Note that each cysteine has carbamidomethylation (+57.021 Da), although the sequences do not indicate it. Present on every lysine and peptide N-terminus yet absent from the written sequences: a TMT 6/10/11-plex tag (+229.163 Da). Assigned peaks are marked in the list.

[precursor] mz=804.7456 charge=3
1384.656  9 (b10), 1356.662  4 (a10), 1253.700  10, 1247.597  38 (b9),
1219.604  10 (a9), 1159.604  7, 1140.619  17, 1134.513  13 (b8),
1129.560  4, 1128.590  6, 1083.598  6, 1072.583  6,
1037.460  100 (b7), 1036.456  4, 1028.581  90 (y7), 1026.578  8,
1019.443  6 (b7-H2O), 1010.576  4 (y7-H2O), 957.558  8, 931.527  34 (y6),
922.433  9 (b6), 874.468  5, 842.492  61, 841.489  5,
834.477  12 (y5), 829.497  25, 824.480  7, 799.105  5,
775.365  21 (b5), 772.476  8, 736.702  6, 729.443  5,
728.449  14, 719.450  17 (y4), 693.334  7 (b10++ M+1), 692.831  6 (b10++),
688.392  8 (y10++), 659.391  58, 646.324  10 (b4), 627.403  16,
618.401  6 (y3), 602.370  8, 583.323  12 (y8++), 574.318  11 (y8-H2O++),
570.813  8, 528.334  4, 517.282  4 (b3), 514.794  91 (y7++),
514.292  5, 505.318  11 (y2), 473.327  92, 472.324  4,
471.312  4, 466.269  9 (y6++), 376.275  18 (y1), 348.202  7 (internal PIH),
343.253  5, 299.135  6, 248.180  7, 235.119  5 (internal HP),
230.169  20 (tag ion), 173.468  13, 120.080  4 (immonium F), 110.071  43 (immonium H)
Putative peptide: DATEEFDPIHPPDTLEK, probability 99%
Modifications: only the fixed ones | Molecular formula: C102[13C]8H168N22[15N]2O36 | Monoisotopic mass: 2411.2262 Da | Error: -4.7 ppm | Bonds covered: 14 of 16 | Residues the ladder does not order: D1-T3
Likely co-fragmented peptide: LQGVTNPSGGLSDGAGLGEPK (3+, m/z 804.78): b2 471.312, y2 473.327, b3 528.334, y3 602.370, b4 627.403, y4 659.391, b5 728.449, y5 772.476, y6 829.497, b6 842.492, y8 957.558, b8 1026.578, y9 1072.583, b9 1083.598, b10 1140.619, b11 1253.700

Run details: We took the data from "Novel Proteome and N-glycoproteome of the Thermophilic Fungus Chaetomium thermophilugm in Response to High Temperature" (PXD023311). Material from Thermochaetoides thermophila was analysed. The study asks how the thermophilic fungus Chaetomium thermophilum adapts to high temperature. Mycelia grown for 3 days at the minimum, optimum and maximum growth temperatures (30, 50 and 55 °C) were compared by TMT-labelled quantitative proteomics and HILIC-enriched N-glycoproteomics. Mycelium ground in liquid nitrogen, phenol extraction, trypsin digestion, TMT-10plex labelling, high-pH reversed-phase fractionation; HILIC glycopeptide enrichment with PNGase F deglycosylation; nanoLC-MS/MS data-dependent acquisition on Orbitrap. Sample conditions: strain: CGMCC 3.17990; material: mycelium; medium: CCM medium; time: 3 days growth; temperature: 30, 50 and 55 °C mixed in one TMT set; fraction: 2. Protein cleavage by trypsin. Peptides were fragmented with HCD and the spectra were recorded on Q Exactive Plus.